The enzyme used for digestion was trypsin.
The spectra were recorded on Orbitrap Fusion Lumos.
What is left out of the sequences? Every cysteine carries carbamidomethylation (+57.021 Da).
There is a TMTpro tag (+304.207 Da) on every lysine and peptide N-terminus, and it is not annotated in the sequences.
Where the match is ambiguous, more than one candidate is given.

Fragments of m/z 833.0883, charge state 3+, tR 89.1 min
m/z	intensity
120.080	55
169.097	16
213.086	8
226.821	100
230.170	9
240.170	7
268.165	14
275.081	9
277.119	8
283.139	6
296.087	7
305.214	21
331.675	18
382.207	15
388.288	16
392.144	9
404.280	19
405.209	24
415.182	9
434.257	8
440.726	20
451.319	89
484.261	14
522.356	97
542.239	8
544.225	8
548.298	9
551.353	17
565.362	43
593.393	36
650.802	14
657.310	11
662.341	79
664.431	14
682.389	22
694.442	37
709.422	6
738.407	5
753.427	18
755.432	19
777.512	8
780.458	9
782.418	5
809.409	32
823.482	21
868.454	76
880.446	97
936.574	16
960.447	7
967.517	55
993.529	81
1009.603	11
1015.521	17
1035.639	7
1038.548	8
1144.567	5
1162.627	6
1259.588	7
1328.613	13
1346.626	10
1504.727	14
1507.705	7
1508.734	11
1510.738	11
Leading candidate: VFMADFEDSLAPDW[Trp->Kynurenin]NK (90%)
Calculated mass: 2496.2492 Da
Mass error: -2.5 ppm
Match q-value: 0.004
Observed mass: 2496.243 Da
Order not fixed by the main ion series: P12-D13
Peaks accounted for:
120.080	immonium F
305.214	cleaved tag
392.144	internal DFE
404.280	b1
451.319	y1
484.261	y5²⁺
551.353	b2
565.362	y2
682.389	b3
738.407	y3-NH3
753.427	b4
755.432	y3
868.454	b5
967.517	y5
1015.521	b6
1038.548	y6
1144.567	b7
1259.588	b8
1328.613	b9-H2O
1346.626	b9